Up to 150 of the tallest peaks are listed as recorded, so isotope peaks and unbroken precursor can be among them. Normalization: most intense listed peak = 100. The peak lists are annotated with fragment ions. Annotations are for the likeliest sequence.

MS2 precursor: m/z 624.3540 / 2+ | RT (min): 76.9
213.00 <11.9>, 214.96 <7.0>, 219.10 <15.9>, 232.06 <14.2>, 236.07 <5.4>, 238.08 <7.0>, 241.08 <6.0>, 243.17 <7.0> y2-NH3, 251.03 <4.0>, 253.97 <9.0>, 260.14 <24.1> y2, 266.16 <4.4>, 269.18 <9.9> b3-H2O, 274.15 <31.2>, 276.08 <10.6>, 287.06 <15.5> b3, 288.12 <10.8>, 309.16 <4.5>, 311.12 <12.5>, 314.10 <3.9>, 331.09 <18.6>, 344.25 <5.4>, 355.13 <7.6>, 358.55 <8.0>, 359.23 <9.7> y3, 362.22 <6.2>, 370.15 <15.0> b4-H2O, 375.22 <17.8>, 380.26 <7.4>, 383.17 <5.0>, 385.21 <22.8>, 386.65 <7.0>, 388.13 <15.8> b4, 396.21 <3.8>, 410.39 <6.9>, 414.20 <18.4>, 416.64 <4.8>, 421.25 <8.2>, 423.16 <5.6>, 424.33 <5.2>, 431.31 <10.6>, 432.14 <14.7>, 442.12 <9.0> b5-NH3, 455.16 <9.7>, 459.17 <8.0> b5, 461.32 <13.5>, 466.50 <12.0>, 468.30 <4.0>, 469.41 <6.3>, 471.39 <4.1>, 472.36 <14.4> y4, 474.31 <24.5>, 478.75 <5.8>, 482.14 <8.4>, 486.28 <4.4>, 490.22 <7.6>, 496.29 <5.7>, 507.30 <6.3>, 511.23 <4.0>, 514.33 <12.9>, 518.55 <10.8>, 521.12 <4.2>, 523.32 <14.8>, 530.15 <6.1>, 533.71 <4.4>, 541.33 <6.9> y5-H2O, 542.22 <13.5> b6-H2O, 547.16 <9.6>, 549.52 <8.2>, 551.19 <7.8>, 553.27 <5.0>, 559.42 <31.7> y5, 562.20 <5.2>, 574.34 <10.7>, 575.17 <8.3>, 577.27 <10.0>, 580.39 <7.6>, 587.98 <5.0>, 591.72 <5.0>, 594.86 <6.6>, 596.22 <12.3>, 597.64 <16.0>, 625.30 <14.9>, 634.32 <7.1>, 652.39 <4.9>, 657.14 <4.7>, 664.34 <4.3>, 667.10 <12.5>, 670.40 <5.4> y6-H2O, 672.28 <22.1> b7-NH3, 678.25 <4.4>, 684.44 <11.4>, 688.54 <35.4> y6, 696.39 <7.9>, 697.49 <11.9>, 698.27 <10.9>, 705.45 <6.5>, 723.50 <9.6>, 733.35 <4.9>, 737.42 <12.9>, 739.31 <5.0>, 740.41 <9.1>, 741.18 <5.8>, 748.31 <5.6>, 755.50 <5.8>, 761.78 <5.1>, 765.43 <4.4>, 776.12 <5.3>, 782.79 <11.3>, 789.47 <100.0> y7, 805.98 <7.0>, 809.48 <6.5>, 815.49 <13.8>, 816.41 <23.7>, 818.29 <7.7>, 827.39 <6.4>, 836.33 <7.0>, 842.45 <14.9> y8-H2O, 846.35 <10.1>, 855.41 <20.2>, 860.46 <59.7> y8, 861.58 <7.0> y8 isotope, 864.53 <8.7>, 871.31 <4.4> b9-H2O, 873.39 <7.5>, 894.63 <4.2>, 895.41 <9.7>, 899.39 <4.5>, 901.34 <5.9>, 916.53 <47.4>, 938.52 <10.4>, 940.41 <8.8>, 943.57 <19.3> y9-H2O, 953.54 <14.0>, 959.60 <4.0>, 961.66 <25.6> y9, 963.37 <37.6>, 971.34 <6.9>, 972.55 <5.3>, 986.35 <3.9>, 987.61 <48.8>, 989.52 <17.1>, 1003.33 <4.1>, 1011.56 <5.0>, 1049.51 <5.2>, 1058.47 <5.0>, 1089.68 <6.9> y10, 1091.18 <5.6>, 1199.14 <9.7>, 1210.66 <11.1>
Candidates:
1) TGQTATESLVLK (99%)
PTMs: none | Elemental formula: C53H94N14O20 | Precursor mass error: +13.3 ppm | Explained intensity: 28% | Bonds covered: 9 of 11 | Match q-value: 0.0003 | Protein's organism: Leishmania donovani

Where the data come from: The sample under study is from Leishmania donovani. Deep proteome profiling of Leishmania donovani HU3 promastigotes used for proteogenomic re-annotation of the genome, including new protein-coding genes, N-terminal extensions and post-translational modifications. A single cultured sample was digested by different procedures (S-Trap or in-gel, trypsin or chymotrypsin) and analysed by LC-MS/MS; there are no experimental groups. Recorded for this sample: strain: HU3; material: promastigote cells; time: mid-logarithmic growth phase; medium: RPMI with 10% fetal bovine serum and hemin. Proteins were digested with trypsin. Spectra were acquired on LTQ Orbitrap Velos. Fragment tolerance: 0.5 m/z.